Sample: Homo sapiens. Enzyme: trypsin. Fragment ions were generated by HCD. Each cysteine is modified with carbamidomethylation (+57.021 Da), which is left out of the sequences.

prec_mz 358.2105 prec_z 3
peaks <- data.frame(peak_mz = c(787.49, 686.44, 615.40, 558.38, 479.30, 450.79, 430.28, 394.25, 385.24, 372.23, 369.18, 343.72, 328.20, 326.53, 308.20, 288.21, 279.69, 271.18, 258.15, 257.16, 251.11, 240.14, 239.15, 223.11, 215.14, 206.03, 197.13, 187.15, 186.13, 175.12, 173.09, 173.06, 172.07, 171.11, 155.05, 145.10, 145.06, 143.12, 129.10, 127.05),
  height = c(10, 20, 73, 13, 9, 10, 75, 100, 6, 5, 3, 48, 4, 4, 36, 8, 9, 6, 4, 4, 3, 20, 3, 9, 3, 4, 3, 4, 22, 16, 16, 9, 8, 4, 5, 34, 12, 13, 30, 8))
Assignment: DGITAGKAALR - 99%
Precursor mass error: +5.6 ppm
Intensity explained: 86%
Residues whose order the peaks leave open: none
Assigned peaks: int. GI-CO = 143.12; a2 = 145.06; int. TA-CO = 145.10; b2-H2O = 155.05; int. GI = 171.11; b2 = 173.06; int. TA = 173.09; y1 = 175.12; int. GK = 186.13; int. IT-CO = 187.15; int. IT-H2O = 197.13; int. IT = 215.14; int. AGK = 257.16; a3 = 258.15; y2-NH3 = 271.18; y5++ = 279.69; y2 = 288.21; y6++ = 308.20; int. AGKA = 328.20; y7++ = 343.72; b4-H2O = 369.18; y8-H2O++ = 385.24; y8++ = 394.25; y4 = 430.28; y9++ = 450.79; y10++ = 479.30; y5 = 558.38; y6 = 615.40; y7 = 686.44; y8 = 787.49